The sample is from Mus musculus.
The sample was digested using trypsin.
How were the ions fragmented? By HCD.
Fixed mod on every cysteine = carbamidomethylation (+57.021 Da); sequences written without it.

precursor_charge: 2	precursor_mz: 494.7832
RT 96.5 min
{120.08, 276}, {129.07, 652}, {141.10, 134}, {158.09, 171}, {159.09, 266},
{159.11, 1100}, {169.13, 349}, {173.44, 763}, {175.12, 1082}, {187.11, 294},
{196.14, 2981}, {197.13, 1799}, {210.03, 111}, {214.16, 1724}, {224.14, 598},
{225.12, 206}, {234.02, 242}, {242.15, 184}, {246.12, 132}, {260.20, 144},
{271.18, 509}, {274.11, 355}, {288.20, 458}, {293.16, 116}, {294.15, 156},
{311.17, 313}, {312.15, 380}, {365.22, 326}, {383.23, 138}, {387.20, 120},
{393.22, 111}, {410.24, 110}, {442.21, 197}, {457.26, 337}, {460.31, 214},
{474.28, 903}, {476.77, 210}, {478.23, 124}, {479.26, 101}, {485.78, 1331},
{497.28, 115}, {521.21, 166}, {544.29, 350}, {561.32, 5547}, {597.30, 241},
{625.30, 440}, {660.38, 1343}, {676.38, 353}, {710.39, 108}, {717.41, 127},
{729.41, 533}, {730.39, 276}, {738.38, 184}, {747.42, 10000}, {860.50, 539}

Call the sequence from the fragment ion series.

In neutral form, the 2+ precursor at m/z 494.7832 has a mass of 987.552 Da.

y series, read from the C-terminus, beginning at water plus a proton (19.018):
y1 175.12: +156.10 = R
y2 288.20: +113.08 = L/I
y3 474.28: +186.08 = W
y4 561.32: +87.04 = S
y5 660.38: +99.06 = V
y6 747.42: +87.04 = S
y7 860.50: +113.08 = L/I
Remaining mass between the last y ion and MH+: 128.06 = Q

For the matched peptide, QISVSWLR, the calculated mass is 987.550 Da. Caveat: nothing in these steps tells L from I.

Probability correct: 99%
Assigned peaks:
y1-17 158.09
Imm-W 159.09
SV-28 internal 159.11
y1 175.12
SV internal 187.11
a2 214.16
b2-18 224.14
b2-17 225.12
b2 242.15
y2-17 271.18
y2 288.20
b3-18 311.17
b3-17 312.15
SWL internal 387.20
b4-18 410.24
y3-17 457.26
y3 474.28
precursor-18^2+ 485.78
b5-18 497.28
y4-17 544.29
y4 561.32
y5 660.38
y6-18 729.41
y6-17 730.39
y6 747.42
y7 860.50
Apparently also in the isolation window: KYDAFLASESLIK, 3+, precursor 495.61. Ions: y2 260.20, y4 460.31, b4 478.23, b5 625.30, y6 676.38, b6 738.38